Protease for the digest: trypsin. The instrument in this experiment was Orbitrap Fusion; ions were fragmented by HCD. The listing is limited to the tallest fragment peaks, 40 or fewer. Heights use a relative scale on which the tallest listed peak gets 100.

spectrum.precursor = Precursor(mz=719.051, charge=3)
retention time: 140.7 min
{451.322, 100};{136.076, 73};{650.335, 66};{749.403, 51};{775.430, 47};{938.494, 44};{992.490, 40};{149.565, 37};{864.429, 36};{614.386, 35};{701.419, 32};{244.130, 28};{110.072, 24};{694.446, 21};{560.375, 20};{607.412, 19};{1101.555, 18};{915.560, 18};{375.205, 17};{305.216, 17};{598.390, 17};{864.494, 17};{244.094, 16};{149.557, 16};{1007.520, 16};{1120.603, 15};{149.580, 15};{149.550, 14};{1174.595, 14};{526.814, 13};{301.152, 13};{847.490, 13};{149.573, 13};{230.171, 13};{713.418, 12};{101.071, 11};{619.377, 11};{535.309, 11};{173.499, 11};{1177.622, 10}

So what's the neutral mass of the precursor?
2154.131 Da, found by subtracting 1.00728 from the m/z and multiplying the difference by 3.

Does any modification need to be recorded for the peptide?
Yes. Modification(s): a TMTpro tag on the N-terminus and a TMTpro tag on K13.

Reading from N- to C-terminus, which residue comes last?
Residue: lysine (K).

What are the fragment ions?
y_1 (451.322), imm Y (136.076), b_4 (775.430), b_5 (938.494), int(SGV) (244.130), y_4 (694.446), y_3 (607.412), b_6 (1101.555), intact tag (305.216), imm Q (101.071)

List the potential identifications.
[TMTpro]-QNLDYYQTMSGVK[TMTpro]
Assignment confidence: firm, 99%

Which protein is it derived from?
Prolyl 3-hydroxylase 1 (P3h1, Q3V1T4), residues 184 to 196.

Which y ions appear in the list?
y1, y3 and y4.

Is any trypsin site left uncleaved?
None were missed.

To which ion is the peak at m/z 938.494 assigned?
m/z 938.494 is assigned as b_5, that is, the first 5 residues (QNLDY), charge 1+.